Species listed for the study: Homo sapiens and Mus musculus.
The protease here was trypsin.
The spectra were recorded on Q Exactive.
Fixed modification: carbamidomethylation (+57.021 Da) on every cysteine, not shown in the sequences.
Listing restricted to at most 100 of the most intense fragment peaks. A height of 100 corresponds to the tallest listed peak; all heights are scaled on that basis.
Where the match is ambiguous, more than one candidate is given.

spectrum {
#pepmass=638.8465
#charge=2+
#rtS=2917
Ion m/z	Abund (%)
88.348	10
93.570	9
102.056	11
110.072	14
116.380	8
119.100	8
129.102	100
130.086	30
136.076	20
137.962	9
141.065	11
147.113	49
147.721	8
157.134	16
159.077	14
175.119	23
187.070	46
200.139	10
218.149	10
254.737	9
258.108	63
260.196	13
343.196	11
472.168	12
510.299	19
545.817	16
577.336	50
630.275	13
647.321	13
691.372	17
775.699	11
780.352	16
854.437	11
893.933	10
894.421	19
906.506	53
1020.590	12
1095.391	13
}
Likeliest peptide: GEALSKNPGYIK
Chance of being right: 0.99
Mods: none
Molecular formula: C57H93N15O18
Calculated mass: 1275.6823 Da
Bonds covered: 8 of 11
Neutral mass: 1275.678 Da
Peptide ends: one end was not made by the enzyme
Residues the ladder does not order: G1-E2, S5-K6, P8-G9
Interpreted peaks:
imm. E: 102.056
y1-H2O: 129.102
y1-NH3: 130.086
imm. Y: 136.076
y1: 147.113
a2: 159.077
b2: 187.070
b3: 258.108
y2: 260.196
y9 2+: 510.299
y10 2+: 545.817
y5: 577.336
y6: 691.372
b9: 854.437
y8: 906.506